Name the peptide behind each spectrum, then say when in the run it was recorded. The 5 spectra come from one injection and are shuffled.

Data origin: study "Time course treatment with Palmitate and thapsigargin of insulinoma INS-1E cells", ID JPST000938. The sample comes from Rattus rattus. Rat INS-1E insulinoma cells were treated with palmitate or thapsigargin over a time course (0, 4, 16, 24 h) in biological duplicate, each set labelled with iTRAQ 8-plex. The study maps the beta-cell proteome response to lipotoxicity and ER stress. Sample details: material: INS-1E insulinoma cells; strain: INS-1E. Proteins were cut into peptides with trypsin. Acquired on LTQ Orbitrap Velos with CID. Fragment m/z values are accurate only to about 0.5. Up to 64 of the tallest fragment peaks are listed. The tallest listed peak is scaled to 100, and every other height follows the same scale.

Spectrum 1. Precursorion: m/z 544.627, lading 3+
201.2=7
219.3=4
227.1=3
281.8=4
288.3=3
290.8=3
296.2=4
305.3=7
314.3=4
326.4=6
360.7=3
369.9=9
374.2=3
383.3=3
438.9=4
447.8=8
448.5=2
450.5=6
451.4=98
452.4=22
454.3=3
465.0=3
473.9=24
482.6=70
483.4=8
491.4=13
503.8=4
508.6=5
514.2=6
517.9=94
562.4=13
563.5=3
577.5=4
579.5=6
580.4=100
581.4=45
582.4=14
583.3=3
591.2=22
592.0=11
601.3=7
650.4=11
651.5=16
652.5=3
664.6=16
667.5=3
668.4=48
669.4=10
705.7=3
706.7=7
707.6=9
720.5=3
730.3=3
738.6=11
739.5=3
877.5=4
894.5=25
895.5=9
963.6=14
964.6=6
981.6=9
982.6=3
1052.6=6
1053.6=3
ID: (itraq8)-FESPESAEK(itraq8)
ID confidence: near certain, 99%
Ion assignments: 451.4 (y1), 580.4 (y2), 290.8 (y2^2+), 651.5 (y3), 738.6 (y4), 369.9 (y4^2+), 668.4 (b3), 383.3 (b4^2+), 894.5 (b5), 447.8 (b5^2+), 981.6 (b6), 491.4 (b6^2+), 1052.6 (b7), 562.4 (y2-18), 720.5 (y4-18), 473.9 (y6-18^2+), 650.4 (b3-18), 963.6 (b6-18), 482.6 (b6-18^2+ or y6^2+), 591.2 (y8^2+ or b8^2+), 563.5 (y2-18 isotope), 652.5 (y3 isotope), 669.4 (b3 isotope), 739.5 (y4 isotope), 895.5 (b5 isotope), 982.6 (b6 isotope), 1053.6 (b7 isotope)
RT: 40.9 min

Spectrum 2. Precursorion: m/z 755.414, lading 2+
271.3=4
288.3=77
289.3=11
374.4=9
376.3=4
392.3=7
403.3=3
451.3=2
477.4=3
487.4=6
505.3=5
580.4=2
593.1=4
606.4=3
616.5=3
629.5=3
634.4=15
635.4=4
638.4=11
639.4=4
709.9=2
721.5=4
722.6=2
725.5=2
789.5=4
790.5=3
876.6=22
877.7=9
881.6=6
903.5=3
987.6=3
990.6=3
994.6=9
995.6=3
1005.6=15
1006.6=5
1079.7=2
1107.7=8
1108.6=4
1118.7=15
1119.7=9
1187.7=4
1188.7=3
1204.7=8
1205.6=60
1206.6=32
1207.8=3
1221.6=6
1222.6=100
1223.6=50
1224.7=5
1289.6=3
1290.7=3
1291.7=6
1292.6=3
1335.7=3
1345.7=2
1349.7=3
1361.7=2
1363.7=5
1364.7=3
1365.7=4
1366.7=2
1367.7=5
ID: (itraq8)-SLESC(cam)LLDLR
ID confidence: near certain, 99%
Ion assignments: 288.3 (y2), 403.3 (y3), 629.5 (y5), 789.5 (y6), 876.6 (y7), 1005.6 (y8), 1118.7 (y9), 392.3 (b1), 505.3 (b2), 634.4 (b3), 721.5 (b4), 881.6 (b5), 994.6 (b6), 1107.7 (b7), 1222.6 (b8), 1335.7 (b9), 271.3 (y2-17), 987.6 (y8-18), 487.4 (b2-18), 616.5 (b3-18), 1204.7 (b8-18), 477.4 (a2), 606.4 (a3), 1079.7 (a7), 635.4 (b3 isotope), 722.6 (b4 isotope), 877.7 (y7 isotope), 995.6 (b6 isotope), 1006.6 (y8 isotope), 1108.6 (b7 isotope), 1119.7 (y9 isotope), 1223.6 (b8 isotope)
RT: 72.5 min

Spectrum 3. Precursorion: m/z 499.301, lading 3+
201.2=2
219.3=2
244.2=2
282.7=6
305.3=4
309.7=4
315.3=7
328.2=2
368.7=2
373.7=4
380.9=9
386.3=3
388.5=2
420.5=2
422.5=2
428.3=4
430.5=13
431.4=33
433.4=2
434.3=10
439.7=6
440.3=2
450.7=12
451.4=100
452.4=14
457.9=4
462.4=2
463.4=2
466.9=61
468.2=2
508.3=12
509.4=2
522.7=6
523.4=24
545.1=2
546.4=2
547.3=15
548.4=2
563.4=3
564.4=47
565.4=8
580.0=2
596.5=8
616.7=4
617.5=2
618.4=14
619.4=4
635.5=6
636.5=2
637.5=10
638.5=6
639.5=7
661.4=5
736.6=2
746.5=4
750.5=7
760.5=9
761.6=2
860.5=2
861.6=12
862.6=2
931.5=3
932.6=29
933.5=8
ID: (itraq8)-EIAQDALK(itraq8)
ID confidence: near certain, 99%
Ion assignments: 451.4 (y1), 564.4 (y2), 635.5 (y3), 750.5 (y4), 547.3 (b2), 618.4 (b3), 746.5 (b4), 373.7 (b4^2+), 431.4 (b5^2+), 932.6 (b6), 466.9 (b6^2+), 433.4 (y1-18), 546.4 (y2-18), 617.5 (y3-18), 434.3 (b1 or y1-17), 861.6 (b5 or y5-17), 452.4 (y1 isotope), 548.4 (b2 isotope), 565.4 (y2 isotope), 619.4 (b3 isotope), 636.5 (y3 isotope), 933.5 (b6 isotope)
RT: 47.0 min

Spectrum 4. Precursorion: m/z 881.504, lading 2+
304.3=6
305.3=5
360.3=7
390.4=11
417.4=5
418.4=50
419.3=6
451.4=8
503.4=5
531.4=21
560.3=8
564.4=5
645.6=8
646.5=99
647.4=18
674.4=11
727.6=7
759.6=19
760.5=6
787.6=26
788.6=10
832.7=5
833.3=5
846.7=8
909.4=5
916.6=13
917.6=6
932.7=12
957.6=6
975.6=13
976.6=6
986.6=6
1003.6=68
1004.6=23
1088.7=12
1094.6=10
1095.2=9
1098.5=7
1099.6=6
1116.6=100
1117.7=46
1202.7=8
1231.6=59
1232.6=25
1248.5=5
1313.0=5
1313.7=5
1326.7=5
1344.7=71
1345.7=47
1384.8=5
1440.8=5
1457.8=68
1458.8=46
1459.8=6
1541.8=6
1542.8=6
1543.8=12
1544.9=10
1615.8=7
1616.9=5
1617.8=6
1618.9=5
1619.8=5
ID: (itraq8)-LLDISELNTVGAGR
ID confidence: near certain, 99%
Ion assignments: 360.3 (y4), 560.3 (y6), 674.4 (y7), 787.6 (y8), 916.6 (y9), 1003.6 (y10), 1116.6 (y11), 1231.6 (y12), 1344.7 (y13), 418.4 (b1), 531.4 (b2), 646.5 (b3), 759.6 (b4), 846.7 (b5), 975.6 (b6), 1088.7 (b7), 1202.7 (b8), 986.6 (y10-17), 1326.7 (y13-18), 957.6 (b6-18), 1384.8 (b10-18), 390.4 (a1), 503.4 (a2), 419.3 (b1 isotope), 647.4 (b3 isotope), 760.5 (b4 isotope), 788.6 (y8 isotope), 917.6 (y9 isotope), 976.6 (b6 isotope), 1004.6 (y10 isotope), 1117.7 (y11 isotope), 1232.6 (y12 isotope), 1345.7 (y13 isotope)
RT: 75.8 min

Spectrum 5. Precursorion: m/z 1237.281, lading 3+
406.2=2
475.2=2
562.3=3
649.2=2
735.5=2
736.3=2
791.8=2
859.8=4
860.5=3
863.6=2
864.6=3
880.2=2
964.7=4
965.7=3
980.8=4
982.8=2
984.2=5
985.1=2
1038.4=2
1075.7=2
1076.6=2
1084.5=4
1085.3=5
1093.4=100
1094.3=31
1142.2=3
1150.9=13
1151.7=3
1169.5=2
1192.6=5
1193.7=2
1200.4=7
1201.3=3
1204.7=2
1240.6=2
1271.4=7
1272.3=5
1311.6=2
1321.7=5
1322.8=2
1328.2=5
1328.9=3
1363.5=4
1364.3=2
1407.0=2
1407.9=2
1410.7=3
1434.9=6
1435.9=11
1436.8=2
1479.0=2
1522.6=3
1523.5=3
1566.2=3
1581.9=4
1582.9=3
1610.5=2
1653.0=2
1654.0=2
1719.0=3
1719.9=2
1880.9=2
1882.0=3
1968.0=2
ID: (ac)-M(ox)ESSSSSSGSALAAVDPQLQHFIEVETQK(itraq8)QR
ID confidence: near certain, 99%
Ion assignments: 863.6 (y4), 964.7 (y5), 1192.6 (y7), 1321.7 (y8), 1434.9 (y9), 1581.9 (y10), 1719.0 (y11), 1150.9 (y16^2+), 1200.4 (y17^2+), 1271.4 (y19^2+), 1363.5 (y21^2+), 1407.0 (y22^2+), 1653.0 (y28^2+), 406.2 (b3), 1169.5 (b12), 1240.6 (b13), 1311.6 (b14), 1410.7 (b15), 475.2 (b4-18), 562.3 (b5-18), 1093.4 (y15^2+ or y6), 965.7 (y5 isotope), 1193.7 (y7 isotope), 1322.8 (y8 isotope), 1582.9 (y10 isotope), 1719.9 (y11 isotope)
RT: 78.1 min